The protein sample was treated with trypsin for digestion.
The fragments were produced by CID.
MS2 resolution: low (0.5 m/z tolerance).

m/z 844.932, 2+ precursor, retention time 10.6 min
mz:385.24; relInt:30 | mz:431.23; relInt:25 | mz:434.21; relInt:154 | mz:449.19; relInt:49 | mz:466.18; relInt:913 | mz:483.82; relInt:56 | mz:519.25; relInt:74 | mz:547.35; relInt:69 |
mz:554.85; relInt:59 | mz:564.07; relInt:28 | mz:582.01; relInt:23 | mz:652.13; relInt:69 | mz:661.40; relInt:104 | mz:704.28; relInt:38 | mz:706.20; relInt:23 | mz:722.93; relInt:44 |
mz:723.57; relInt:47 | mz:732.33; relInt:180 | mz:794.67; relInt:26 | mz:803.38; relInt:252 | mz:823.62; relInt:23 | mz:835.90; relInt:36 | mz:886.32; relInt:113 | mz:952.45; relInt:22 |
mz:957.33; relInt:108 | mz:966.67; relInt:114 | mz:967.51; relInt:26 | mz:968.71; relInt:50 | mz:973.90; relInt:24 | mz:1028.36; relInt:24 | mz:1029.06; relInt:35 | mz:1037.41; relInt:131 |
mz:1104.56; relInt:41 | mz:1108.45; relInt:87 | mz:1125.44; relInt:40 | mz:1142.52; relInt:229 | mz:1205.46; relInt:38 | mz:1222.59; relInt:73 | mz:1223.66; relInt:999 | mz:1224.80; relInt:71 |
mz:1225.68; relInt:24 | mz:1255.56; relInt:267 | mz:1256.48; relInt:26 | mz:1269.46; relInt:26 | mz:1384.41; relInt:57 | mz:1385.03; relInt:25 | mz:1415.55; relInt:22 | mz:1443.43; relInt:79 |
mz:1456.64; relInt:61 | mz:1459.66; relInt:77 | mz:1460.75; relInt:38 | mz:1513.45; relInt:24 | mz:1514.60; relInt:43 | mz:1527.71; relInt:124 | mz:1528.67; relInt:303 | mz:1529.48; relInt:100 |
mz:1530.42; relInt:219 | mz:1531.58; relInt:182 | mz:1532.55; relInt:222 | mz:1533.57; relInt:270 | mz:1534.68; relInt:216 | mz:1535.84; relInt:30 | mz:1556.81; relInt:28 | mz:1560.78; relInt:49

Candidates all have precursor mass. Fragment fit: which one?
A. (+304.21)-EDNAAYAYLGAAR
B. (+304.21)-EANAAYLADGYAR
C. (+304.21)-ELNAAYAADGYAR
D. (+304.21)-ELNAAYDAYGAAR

C, (+304.21)-ELNAAYAADGYAR.

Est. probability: 99%
Annotation: 1223.66: b9, 466.18: y4, 1255.56: y12, 803.38: b5, 1142.52: y11, 732.33: b4, 434.21: b1, 1037.41: b7, 966.67: b6, 886.32: y8, 957.33: y9, 661.40: b3, 1108.45: b8, 519.25: a2, 1224.80: b9 iso1, 547.35: b2, 652.13: y6, 449.19: y4-NH3, 1514.60: b12, 1125.44: y11-NH3, 1205.46: b9-H2O, 704.28: a4, 835.90: prec-H2O²⁺, 1256.48: y12 iso1, 967.51: b6 iso1, 1028.36: y10, 706.20: y7-NH3